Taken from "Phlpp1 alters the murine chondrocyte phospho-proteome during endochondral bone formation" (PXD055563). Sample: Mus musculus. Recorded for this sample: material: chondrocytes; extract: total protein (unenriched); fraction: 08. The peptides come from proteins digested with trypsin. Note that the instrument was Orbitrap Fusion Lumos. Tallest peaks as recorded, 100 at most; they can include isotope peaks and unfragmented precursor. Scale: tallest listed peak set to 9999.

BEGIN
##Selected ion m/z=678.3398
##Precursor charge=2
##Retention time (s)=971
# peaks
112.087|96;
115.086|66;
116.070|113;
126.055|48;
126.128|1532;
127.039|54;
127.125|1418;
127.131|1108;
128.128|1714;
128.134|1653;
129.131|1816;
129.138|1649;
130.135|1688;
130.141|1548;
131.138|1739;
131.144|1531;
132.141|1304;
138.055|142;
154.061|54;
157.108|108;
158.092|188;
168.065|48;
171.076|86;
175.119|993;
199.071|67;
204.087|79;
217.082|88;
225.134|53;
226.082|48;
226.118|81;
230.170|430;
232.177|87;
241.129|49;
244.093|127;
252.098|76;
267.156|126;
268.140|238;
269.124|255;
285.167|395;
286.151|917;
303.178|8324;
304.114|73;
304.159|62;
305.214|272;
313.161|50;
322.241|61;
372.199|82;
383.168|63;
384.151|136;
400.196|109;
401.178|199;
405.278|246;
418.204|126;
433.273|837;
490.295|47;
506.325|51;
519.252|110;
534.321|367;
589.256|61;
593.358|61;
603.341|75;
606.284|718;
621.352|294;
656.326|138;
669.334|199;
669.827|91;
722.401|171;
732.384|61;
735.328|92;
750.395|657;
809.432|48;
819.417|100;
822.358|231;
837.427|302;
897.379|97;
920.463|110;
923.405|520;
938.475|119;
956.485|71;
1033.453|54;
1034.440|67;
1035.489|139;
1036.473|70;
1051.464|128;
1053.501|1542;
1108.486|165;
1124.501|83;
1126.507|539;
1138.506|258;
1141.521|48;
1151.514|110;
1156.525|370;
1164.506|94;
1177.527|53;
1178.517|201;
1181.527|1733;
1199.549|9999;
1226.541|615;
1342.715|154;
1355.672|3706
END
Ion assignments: y1 175.119 | y2 303.178 | y3 418.204 | y4 519.252 | y5 606.284 | y6 735.328 | y7 822.358 | y8 923.405 | b1 433.273 | b2 534.321 | b3 621.352 | b4 750.395 | b5 837.427 | b6 938.475 | b7 1053.501 | y1-H2O 157.108 | y1-NH3 158.092 | y2-H2O 285.167 | y2-NH3 286.151 | y3-H2O 400.196 | y3-NH3 401.178 | y5-NH3 589.256 | b3-H2O 603.341 | b4-H2O 732.384 | b5-H2O 819.417 | b6-H2O 920.463 | b7-H2O 1035.489 | b7-NH3 1036.473 | a1 405.278 | a2 506.325 | a3 593.358 | a4 722.401 | a5 809.432 | p-H2O 2+ 669.334 | p-NH3 2+ 669.827 | p 1355.672 | internal SE-H2O 199.071 | internal SE 217.082 | internal N(deam)Q 244.093 | internal SES 304.114 | imm(R-NH3) 112.087 | tag ion 305.214 | reporter 126.128 | reporter 127.125 | reporter 127.131 | reporter 128.128 | reporter 128.134 | reporter 129.131 | reporter 129.138 | reporter 130.135 | reporter 130.141 | reporter 131.138 | reporter 131.144 | reporter 132.141
Assignment: (tmtpro)-QTSESTN(deam)QR (0.99)
PTMs: a TMTpro tag on the N-terminus and deamidation on N7; Mass error: +0.1 ppm; Explained intensity: 70%; Bonds covered: 8 of 8; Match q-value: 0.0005; Observed mass: 1354.665 Da; Order not shown by the fragments: none